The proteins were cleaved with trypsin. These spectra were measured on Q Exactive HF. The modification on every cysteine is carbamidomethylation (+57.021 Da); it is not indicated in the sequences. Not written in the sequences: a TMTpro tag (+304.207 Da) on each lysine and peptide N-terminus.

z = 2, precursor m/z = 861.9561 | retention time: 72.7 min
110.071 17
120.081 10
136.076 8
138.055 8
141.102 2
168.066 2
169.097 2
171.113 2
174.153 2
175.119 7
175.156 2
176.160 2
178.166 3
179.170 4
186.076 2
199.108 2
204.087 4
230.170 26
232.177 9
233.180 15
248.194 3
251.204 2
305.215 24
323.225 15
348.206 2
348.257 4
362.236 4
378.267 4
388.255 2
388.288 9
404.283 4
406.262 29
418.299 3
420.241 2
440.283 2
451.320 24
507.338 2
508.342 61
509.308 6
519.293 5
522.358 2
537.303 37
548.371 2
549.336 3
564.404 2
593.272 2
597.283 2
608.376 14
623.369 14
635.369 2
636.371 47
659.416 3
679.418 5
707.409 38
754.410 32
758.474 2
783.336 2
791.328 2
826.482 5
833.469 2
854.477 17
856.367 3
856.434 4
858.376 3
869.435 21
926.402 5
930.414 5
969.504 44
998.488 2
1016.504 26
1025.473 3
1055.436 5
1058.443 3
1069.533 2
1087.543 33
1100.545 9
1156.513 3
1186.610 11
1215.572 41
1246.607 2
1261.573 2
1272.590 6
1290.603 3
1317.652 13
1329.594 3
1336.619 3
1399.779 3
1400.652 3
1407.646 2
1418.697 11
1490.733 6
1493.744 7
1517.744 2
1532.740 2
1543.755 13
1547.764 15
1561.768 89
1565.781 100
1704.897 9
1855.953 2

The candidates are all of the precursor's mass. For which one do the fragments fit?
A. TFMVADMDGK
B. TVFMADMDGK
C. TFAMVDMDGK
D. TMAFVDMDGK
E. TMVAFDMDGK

Selected: E, TMVAFDMDGK.

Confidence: near certain
Peaks accounted for: 120.081 (imm. F), 171.113 (int. VA), 305.215 (whole tag), 378.267 (a_1), 406.262 (b_1), 451.320 (y_1), 508.342 (y_2), 509.308 (a_2), 519.293 (b_2-H2O), 537.303 (b_2), 608.376 (a_3), 623.369 (y_3), 636.371 (b_3), 679.418 (a_4), 707.409 (b_4), 754.410 (y_4), 826.482 (a_5), 854.477 (b_5), 869.435 (y_5), 969.504 (b_6), 998.488 (y_6-H2O), 1016.504 (y_6), 1069.533 (y_7-H2O), 1087.543 (y_7), 1100.545 (b_7), 1186.610 (y_8), 1215.572 (b_8), 1272.590 (b_9), 1317.652 (y_9)